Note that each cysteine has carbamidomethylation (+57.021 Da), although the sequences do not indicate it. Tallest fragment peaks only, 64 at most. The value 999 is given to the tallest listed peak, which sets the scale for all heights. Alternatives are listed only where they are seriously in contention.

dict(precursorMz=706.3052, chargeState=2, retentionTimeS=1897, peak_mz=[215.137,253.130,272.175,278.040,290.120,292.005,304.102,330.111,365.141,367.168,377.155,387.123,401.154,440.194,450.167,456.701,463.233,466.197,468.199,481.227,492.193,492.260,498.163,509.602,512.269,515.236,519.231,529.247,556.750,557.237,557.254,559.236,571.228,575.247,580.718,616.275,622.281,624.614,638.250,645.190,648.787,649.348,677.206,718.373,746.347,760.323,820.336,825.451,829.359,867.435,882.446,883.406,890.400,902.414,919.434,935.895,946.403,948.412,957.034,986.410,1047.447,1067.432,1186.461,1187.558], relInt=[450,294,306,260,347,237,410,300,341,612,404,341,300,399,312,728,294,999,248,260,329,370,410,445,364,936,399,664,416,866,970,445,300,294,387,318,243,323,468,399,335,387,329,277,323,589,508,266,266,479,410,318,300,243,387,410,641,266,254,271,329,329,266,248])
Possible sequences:
  QAAM[Oxidation]GVEGWTM[Oxidation]QA 0.90
Modified residues: oxidation on M4 and oxidation on M11 | Molecular formula: C58H90N16O21S2 | Calculated mass: 1410.5908 Da | Precursor error: +3.6 ppm | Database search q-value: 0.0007 | Protein's organism: Caulobacter vibrioides | Observed mass: 1410.596 Da | Order not shown by the fragments: Q1-G8, M11-A13
Fragment assignments:
466.197: y4+
557.237: b6-NH3+
946.403: b9+
760.323: b8+
820.336: y7-H2O+
1047.447: b10+
401.154: b4-NH3+
253.130: b3-H2O+

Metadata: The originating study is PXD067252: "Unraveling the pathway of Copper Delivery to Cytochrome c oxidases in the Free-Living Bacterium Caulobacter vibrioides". Source species: Caulobacter vibrioides NA1000. Sample conditions: strain: NA1000; material: whole cells. The enzyme used for digestion was trypsin. For these measurements the instrument was timsTOF Pro.